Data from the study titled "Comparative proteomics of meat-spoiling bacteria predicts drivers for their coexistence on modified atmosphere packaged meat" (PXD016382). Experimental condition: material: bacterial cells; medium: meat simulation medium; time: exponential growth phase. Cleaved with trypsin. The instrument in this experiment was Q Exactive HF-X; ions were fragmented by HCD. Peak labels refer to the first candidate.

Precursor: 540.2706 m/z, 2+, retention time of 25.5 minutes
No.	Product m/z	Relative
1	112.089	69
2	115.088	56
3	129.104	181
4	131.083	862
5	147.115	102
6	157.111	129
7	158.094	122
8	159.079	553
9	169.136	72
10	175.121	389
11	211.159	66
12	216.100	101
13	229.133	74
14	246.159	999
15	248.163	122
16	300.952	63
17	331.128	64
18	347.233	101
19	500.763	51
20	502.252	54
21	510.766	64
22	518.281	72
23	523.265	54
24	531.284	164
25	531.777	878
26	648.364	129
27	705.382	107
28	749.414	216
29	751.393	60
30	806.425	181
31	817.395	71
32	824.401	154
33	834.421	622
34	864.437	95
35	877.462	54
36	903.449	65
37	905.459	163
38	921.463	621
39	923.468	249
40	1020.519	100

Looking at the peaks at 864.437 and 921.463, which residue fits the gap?
The difference is 57.026, which corresponds to glycine (G), residue mass 57.021.

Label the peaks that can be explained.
[(129.104, "y1-H2O"), (131.083, "a2"), (147.115, "y1"), (159.079, "b2"), (216.100, "b3"), (248.163, "y2"), (331.128, "b4"), (347.233, "y3"), (648.364, "y6"), (749.414, "y7"), (864.437, "y8"), (903.449, "y9-H2O"), (921.463, "y9")]

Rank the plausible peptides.
#1 SAGDTSDVVTK (prob. 0.99)

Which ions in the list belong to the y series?
y1, y2, y3, y6, y7, y8 and y9.

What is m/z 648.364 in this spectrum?
Peak m/z 648.364 -> y6: the last 6 residues (SDVVTK), charge 1+.

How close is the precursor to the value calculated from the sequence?
Theoretical m/z = 540.2644, thus error = +11.5 ppm.